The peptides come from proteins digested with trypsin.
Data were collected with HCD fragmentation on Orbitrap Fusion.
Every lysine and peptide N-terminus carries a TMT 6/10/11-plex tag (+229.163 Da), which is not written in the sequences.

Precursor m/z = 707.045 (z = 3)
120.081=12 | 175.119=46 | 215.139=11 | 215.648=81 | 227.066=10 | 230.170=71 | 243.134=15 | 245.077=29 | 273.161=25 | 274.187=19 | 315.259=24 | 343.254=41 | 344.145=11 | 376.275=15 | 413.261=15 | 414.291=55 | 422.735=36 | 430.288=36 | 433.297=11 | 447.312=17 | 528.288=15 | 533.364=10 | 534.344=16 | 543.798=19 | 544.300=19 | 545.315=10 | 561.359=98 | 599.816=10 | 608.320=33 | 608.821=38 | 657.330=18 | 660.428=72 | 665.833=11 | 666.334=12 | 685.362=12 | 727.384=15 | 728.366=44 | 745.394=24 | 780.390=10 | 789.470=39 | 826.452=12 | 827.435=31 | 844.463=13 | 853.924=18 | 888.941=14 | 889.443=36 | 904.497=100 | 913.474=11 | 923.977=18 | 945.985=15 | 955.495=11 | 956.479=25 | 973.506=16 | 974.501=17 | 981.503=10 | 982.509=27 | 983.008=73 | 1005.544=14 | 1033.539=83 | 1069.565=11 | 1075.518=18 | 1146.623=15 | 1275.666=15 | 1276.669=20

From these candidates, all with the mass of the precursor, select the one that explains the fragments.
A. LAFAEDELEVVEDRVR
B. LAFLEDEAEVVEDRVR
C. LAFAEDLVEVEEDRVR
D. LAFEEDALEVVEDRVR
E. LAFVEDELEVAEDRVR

Answer E: LAFVEDELEVAEDRVR. Matched b and y ions stand at 10 for A, 10 for B, 10 for C, 10 for D and 23 for E.

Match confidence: 99%
Matched peaks: 175.12 -> y1, 274.19 -> y2, 430.29 -> y3, 215.65 -> y3++, 545.32 -> y4, 273.16 -> y4++, 745.39 -> y6, 844.46 -> y7, 422.74 -> y7++, 973.51 -> y8, 543.80 -> y9++, 608.32 -> y10++, 665.83 -> y11++, 888.94 -> y15++, 343.25 -> b1, 414.29 -> b2, 561.36 -> b3, 660.43 -> b4, 789.47 -> b5, 904.50 -> b6, 1033.54 -> b7, 1146.62 -> b8, 1275.67 -> b9, 413.26 -> y3-NH3, 528.29 -> y4-NH3, 657.33 -> y5-NH3, 727.38 -> y6-H2O, 728.37 -> y6-NH3, 826.45 -> y7-H2O, 827.44 -> y7-NH3, 955.50 -> y8-H2O, 956.48 -> y8-NH3, 1069.57 -> y9-NH3, 315.26 -> a1, 533.36 -> a3, 1005.54 -> a7, 215.14 -> int(EL-CO), 227.07 -> int(ED-H2O), 243.13 -> int(EL), 245.08 -> int(ED), 344.15 -> int(VED), 120.08 -> immonium F, 230.17 -> whole tag, 544.30 -> y9++ iso1, 608.82 -> y10++ iso1, 666.33 -> y11++ iso1, 974.50 -> y8 iso1, 1276.67 -> b9 iso1